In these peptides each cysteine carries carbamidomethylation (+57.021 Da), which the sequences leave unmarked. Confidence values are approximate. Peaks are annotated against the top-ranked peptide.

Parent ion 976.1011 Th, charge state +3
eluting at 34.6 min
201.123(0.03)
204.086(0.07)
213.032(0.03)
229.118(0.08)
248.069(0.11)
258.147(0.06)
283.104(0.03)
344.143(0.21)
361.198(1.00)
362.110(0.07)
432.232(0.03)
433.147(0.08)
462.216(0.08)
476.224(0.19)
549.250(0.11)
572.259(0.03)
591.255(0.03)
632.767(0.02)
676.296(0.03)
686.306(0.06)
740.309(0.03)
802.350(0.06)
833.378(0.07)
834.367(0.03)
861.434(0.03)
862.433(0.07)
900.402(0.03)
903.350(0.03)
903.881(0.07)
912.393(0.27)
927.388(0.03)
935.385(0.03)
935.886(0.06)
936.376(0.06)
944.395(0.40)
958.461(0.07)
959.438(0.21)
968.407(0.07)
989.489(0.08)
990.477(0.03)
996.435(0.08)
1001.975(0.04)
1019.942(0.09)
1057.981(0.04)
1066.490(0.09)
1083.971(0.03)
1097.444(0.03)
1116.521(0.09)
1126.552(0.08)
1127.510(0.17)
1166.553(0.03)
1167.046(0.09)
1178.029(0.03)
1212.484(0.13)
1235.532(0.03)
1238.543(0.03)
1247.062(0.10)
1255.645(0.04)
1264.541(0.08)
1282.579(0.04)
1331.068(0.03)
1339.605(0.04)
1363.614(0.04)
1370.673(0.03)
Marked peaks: 201.123: a2, 229.118: b2, 258.147: y2-H2O, 344.143: b3, 462.216: y4, 549.250: y5, 572.259: b5, 632.767: y10++, 686.306: y6, 833.378: y7, 900.402: b17++, 996.435: y8, 1019.942: y18++, 1083.971: y19++, 1127.510: y20++, 1178.029: y21++, 1235.532: y22++, 1264.541: y10, 1363.614: y11
Proposed sequence: LDDLDTSKGECSGGKVHMYFHSGEEK
Assignment confidence: 0.99
Could also be: none
Backbone bonds with an ion: 15 of 25
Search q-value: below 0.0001
Protein match: Superoxide dismutase copper/zinc binding domain-containing protein (DPMN_117744, A0A9D4JL19)
Order not shown by the fragments: L1-D2, G9-K15, G23-K26
Probable second peptide in the scan: SCNACTVETNECKDKHQLCGVWAR [z=3] - 248.069: b2, 362.110: b3, 432.232: y3, 433.147: b4, 861.434: y7, 989.489: y8, 1126.552: y9

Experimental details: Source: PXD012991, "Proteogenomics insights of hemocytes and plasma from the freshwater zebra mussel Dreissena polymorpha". Source species: Dreissena polymorpha. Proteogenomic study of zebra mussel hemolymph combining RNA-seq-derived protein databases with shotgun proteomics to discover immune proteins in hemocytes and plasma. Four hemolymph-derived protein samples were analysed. Protease: trypsin. Spectra were acquired on Q Exactive.